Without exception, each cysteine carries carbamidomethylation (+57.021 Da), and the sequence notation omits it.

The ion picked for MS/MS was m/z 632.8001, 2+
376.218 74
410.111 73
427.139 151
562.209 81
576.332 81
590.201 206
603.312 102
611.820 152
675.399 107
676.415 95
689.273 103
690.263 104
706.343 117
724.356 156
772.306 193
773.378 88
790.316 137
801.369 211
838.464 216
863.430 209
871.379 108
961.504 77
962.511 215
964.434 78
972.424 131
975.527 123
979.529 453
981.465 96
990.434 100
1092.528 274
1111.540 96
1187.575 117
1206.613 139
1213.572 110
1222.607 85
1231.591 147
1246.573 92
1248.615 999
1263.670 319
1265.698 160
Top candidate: CEHYVTVTQK
Confidence: 99%
Mods: only the fixed ones
Elemental formula: C54H85N15O18S
Theoretical neutral mass: 1263.5918 Da
Precursor error: -4.8 ppm
Share of listed intensity explained: 28%
Bonds covered: 7 of 9
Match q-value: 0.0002
Protein: 2-dehydro-3-deoxyphosphooctonate aldolase (kdsA, Q8XDE7)
Location: 38-47
Taxon: Escherichia coli
Termini: one end was not made by the enzyme
Order taken from the database: C1-E2, Q9-K10
Assigned peaks:
  376.218 y(3)+
  427.139 b(3)+
  562.209 a(4)+
  576.332 y(5)+
  590.201 b(4)+
  675.399 y(6)+
  689.273 b(5)+
  772.306 b(6)-H2O+
  790.316 b(6)+
  838.464 y(7)+
  871.379 b(7)-H2O+
  972.424 b(8)-H2O+
  975.527 y(8)+
  990.434 b(8)+

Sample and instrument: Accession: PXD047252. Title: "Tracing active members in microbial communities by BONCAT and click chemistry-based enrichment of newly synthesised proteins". The study's record names Saccharomyces cerevisiae and Escherichia coli str. K-12 substr. W3110. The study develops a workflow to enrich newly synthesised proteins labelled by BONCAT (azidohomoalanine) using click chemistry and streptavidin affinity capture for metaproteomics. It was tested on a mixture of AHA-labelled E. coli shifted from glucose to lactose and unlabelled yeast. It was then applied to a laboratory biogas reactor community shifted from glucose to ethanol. Sample conditions: extract: newly synthesised protein eluate (amino acid-blocked streptavidin beads). Digestion was done with trypsin. The instrument in this experiment was Bruker Daltonics timsTOF series.